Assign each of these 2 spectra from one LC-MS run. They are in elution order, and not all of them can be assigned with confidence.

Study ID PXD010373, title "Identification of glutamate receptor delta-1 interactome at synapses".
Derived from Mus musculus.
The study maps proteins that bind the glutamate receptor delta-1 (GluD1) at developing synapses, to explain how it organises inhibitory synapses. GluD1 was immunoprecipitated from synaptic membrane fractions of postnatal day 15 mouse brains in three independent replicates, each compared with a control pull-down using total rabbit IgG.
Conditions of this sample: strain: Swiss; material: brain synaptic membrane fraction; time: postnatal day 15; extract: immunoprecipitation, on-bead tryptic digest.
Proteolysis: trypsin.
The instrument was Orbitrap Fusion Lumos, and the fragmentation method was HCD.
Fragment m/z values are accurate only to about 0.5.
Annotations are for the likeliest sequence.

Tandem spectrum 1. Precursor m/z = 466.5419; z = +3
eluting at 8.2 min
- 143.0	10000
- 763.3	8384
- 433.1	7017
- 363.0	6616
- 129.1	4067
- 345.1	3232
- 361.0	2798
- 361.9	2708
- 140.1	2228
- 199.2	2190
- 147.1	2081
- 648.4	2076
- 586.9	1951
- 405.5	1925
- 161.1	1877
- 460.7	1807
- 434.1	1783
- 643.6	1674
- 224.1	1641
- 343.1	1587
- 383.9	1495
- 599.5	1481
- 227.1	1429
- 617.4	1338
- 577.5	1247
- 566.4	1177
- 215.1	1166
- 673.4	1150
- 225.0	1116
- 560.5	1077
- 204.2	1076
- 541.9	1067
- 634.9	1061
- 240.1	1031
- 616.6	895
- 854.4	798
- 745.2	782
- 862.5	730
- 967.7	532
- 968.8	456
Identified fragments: none made
Candidate: unknown
Precursor neutral mass: 1396.604 Da

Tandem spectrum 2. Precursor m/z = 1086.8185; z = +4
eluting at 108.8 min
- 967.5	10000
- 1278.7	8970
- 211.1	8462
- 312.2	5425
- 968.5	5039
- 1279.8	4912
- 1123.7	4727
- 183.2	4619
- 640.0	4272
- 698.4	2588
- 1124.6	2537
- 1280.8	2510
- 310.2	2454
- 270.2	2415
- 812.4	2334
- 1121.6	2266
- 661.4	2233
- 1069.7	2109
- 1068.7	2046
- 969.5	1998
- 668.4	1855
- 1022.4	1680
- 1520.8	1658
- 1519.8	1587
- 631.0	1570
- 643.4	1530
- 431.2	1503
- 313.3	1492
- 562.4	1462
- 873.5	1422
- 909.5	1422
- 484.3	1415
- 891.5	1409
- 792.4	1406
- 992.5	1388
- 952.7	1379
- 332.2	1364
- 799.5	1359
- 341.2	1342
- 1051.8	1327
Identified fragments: none made
Candidate: not identified
Precursor neutral mass: 4343.245 Da